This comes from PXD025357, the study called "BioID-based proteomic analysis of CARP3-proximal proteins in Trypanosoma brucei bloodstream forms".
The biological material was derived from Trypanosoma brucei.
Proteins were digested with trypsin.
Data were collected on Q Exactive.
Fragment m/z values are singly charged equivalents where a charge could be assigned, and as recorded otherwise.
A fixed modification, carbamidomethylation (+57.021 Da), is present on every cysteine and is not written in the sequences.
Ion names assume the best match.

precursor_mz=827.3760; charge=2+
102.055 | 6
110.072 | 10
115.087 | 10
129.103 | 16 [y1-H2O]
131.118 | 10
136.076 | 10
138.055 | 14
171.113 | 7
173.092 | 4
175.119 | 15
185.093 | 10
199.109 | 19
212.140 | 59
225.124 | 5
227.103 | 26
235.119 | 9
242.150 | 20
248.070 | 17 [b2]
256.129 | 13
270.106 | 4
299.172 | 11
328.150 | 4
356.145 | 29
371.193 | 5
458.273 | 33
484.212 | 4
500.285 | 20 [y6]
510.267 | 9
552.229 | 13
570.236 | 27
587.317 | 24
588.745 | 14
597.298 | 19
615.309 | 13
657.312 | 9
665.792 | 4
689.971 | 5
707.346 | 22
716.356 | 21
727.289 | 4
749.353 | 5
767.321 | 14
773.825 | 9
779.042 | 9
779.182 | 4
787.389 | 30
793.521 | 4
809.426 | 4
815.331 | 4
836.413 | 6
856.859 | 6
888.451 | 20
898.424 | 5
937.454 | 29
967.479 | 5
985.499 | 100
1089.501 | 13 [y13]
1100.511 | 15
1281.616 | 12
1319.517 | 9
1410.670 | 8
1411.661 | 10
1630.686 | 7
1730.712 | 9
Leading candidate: SCVFAAADSSGTPAAGGK (60%)